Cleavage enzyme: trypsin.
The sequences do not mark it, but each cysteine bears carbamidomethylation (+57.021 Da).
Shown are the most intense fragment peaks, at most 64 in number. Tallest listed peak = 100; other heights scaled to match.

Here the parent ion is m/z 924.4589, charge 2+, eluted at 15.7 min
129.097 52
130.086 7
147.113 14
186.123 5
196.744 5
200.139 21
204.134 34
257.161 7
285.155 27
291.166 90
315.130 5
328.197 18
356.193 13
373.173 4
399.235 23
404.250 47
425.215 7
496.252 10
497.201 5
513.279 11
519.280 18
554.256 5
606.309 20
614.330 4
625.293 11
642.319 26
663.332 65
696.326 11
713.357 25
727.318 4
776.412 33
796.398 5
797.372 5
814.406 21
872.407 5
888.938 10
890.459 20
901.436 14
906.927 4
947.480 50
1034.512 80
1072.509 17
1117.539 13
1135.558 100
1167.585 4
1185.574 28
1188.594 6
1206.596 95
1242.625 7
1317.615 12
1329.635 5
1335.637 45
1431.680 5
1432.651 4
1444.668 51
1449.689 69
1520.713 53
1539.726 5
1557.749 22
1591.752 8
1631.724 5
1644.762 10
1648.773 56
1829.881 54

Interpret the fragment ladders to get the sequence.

The precursor sits at m/z 924.4589 with charge 2+, so the neutral mass is 1846.903 Da.

y ladder (C-terminus first), start = water + proton (19.018):
y1 147.113: +128.095 = K
y2 204.134: +57.021 = G
y3 291.166: +87.032 = S
y4 404.250: +113.084 = L/I
y5 519.280: +115.030 = D
y6 606.309: +87.029 = S
y7 663.332: +57.023 = G
y8 776.412: +113.080 = L/I
y9 890.459: +114.047 = N
y10 947.480: +57.021 = G
y11 1034.512: +87.032 = S
y12 1135.558: +101.046 = T
y13 1206.596: +71.038 = A
y14 1335.637: +129.041 = E
y15 1449.689: +114.052 = N
y16 1520.713: +71.024 = A
y17 1591.752: +71.039 = A
y18 1648.773: +57.021 = G
Between the last y ion and the whole peptide (MH+): 199.14 = a mass that would fit A + K

b series, read from the N-terminus, beginning at a proton (1.007):
b2 200.139: +199.132 = a mass that would fit A + K
b3 257.161: +57.022 = G
b4 328.197: +71.036 = A
b5 399.235: +71.038 = A
b6 513.279: +114.044 = N
b7 642.319: +129.040 = E
b8 713.357: +71.038 = A
b9 814.406: +101.049 = T
b10 901.436: +87.030 = S
b12 1072.509: +171.073 = a mass that would fit G + N
b13 1185.574: +113.065 = L/I
b15 1329.635: +144.061 = a mass that would fit G + S
b16 1444.668: +115.033 = D
b17 1557.749: +113.081 = L/I
From: last b ion; to: whole peptide (MH+ - H2O); difference: 272.15 = an unread stretch

Putting the steps together: <gap 199.132>GAANEATSGNLGSDLSGK. This is not a full sequence. Each L may be isoleucine.

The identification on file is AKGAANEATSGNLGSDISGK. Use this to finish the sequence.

AK weighs 199.132, for the gap of 199.132.
The whole peptide comes to 1846.902 Da, against 1846.903 measured.

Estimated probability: 99%
Peak identities:
| m/z | ion |
|---|---|
| 130.086 | y1-17 |
| 147.113 | y1 |
| 186.123 | y2-18 |
| 200.139 | b2 |
| 204.134 | y2 |
| 257.161 | b3 |
| 285.155 | internal GNL |
| 291.166 | y3 |
| 315.130 | internal ANE |
| 328.197 | b4 |
| 373.173 | internal LGSD |
| 399.235 | b5 |
| 404.250 | y4 |
| 496.252 | b6-17 |
| 513.279 | b6 |
| 519.280 | y5 |
| 606.309 | y6 |
| 614.330 | a7 |
| 625.293 | b7-17 |
| 642.319 | b7 |
| 663.332 | y7 |
| 696.326 | b8-17 |
| 713.357 | b8 |
| 776.412 | y8 |
| 796.398 | b9-18 |
| 797.372 | b9-17 |
| 814.406 | b9 |
| 888.938 | y19^2 |
| 890.459 | y9 |
| 901.436 | b10 |
| 947.480 | y10 |
| 1034.512 | y11 |
| 1072.509 | b12 |
| 1117.539 | y12-18 |
| 1135.558 | y12 |
| 1167.585 | b13-18 |
| 1185.574 | b13 |
| 1188.594 | y13-18 |
| 1206.596 | y13 |
| 1329.635 | b15 |
| 1335.637 | y14 |
| 1431.680 | y15-18 |
| 1432.651 | y15-17 |
| 1444.668 | b16 |
| 1449.689 | y15 |
| 1520.713 | y16 |
| 1539.726 | b17-18 |
| 1557.749 | b17 |
| 1591.752 | y17 |
| 1648.773 | y18 |